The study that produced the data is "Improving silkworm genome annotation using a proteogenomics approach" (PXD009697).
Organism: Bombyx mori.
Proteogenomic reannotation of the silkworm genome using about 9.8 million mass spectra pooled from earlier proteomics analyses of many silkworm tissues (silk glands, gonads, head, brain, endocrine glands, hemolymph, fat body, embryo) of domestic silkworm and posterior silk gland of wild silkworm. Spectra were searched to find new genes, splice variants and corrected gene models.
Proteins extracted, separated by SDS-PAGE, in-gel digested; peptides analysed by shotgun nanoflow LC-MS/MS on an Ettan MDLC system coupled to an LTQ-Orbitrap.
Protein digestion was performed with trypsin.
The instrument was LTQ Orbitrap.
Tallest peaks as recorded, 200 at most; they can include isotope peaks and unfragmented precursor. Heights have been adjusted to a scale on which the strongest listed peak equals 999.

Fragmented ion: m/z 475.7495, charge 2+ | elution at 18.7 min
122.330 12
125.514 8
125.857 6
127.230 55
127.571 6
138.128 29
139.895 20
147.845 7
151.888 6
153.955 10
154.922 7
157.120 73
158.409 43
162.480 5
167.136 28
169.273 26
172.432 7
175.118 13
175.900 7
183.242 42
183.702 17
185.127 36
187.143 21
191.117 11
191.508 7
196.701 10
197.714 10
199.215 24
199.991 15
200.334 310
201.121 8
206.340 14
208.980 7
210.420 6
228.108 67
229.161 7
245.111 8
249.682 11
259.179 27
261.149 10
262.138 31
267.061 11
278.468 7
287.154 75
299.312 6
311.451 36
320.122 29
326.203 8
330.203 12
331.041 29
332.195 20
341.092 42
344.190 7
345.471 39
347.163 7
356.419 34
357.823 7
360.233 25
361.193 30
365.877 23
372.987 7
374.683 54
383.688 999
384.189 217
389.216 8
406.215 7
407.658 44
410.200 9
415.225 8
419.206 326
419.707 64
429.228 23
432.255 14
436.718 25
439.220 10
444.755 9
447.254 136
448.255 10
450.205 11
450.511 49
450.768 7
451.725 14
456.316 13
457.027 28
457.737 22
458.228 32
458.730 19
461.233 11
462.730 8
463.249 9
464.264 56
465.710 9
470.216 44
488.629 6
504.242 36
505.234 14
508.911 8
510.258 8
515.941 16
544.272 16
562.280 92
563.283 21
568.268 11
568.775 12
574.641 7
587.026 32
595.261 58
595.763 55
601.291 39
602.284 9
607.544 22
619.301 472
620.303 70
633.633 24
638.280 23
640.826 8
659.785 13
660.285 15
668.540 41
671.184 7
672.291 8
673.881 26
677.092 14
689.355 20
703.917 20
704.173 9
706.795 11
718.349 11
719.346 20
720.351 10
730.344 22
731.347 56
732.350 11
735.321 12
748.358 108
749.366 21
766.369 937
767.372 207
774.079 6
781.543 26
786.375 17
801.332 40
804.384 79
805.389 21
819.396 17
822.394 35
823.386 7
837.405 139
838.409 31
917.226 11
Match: LAFGDGKDK
Estimated confidence: very strong
Other contenders: none found
Modified residues: none | Mass error: -2.6 ppm | Matched intensity: 62% | Cleavages seen: 7 of 8 | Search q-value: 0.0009
Ions assigned: 185.127 b2; 245.111 y2-NH3; 262.138 y2; 320.122 internal FGD; 332.195 b3; 374.683 y7-H2O++; 383.688 y7++; 384.189 y7++ isotope; 389.216 b4; 410.200 y8-H2O++; 419.206 y8++; 419.707 y8++ isotope; 447.254 y4; 448.255 y4 isotope; 504.242 b5; 544.272 y5-H2O; 562.280 y5; 563.283 y5 isotope; 601.291 y6-H2O; 619.301 y6; 620.303 y6 isotope; 689.355 b7; 748.358 y7-H2O; 749.366 y7-H2O isotope; 766.369 y7; 767.372 y7 isotope; 786.375 b8-H2O; 804.384 b8; 805.389 b8 isotope; 819.396 y8-H2O; 837.405 y8; 838.409 y8 isotope